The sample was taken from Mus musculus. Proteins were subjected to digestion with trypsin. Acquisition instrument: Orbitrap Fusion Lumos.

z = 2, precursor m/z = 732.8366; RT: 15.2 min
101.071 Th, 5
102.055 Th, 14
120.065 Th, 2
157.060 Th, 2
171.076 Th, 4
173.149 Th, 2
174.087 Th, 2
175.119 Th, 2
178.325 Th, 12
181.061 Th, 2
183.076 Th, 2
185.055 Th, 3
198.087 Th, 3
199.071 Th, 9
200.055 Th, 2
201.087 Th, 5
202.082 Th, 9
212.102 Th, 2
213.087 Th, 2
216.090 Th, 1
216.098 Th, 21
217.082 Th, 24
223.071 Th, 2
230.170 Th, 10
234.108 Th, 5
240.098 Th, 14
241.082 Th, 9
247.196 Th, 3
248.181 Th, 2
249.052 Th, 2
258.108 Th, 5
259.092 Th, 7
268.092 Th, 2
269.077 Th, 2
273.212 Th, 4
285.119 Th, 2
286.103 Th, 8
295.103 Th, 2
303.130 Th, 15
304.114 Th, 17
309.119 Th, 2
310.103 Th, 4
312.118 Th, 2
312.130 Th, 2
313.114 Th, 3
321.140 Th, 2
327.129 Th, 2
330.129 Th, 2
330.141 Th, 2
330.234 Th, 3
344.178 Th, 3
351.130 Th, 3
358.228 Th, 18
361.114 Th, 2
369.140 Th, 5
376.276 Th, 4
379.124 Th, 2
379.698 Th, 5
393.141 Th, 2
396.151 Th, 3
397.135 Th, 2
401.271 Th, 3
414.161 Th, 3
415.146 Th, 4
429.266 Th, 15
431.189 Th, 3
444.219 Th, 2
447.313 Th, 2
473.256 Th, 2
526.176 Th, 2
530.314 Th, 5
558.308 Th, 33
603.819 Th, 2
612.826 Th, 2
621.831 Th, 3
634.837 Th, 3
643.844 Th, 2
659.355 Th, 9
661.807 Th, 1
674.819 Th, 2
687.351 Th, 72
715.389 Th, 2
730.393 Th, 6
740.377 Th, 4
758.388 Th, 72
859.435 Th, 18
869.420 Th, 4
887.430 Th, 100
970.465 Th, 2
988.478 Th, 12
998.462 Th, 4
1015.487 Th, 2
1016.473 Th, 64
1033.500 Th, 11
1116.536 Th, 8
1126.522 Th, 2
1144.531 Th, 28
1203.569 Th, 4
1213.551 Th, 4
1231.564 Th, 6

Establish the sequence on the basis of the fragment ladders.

A precursor at m/z 732.8366 with charge 2+ means a neutral mass of 1463.659 Da.

y ladder as read from the C-terminus, with water plus a proton (19.018) as the base:
y1 120.065: +101.047 = T
y2 234.108: +114.043 = N
y3 321.140: +87.032 = S
MH+ - last y ion: 1143.53 = residues left unassigned

Beginning at a proton (1.007), read the b ions from the N-terminus:
b1 358.228: +357.221 = Q with the terminal +229.16
b2 429.266: +71.038 = A
b3 558.308: +129.042 = E
b4 687.351: +129.043 = E
b5 758.388: +71.037 = A
b6 887.430: +129.042 = E
b7 1016.473: +129.043 = E
b8 1144.531: +128.058 = Q
b9 1231.564: +87.033 = S
Beyond the last b ion, up to the whole peptide (MH+, less water): 215.09 = a mass that would fit N + T, or Q + S

The matched peptide reads [TMT6plex]-QAEEAEEQSNT and has a calculated mass of 1463.658 Da.

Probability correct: 0.99
Explained peaks: 887.430 b6 | 758.388 b5 | 687.351 b4 | 1016.473 b7 | 558.308 b3 | 1144.531 b8 | 217.082 y2-NH3 | 216.098 y2-H2O | 859.435 a6 | 358.228 b1 | 304.114 y3-NH3 | 429.266 b2 | 303.130 y3-H2O | 102.055 y1-H2O | 240.098 internal EQ-H2O | 988.478 a7 | 230.170 cleaved tag | 659.355 a4 | 202.082 internal SN | 241.082 internal EE-H2O | 1116.536 a8 | 259.092 internal EE | 1231.564 b9 | 730.393 a5 | 201.087 internal AE | 234.108 y2 | 101.071 immonium Q | 258.108 internal EQ | 530.314 a3 | 998.462 b7-H2O | 869.420 b6-H2O | 740.377 b5-H2O | 1213.551 b9-H2O | 1203.569 a9 | 330.234 a1 | 401.271 a2 | 431.189 y4-H2O | 321.140 y3 | 1126.522 b8-H2O | 312.130 internal QSN-H2O | 120.065 y1 | 330.141 internal QSN | 312.118 internal AEE-H2O | 174.087 internal SN-CO | 183.076 internal AE-H2O | 330.129 internal AEE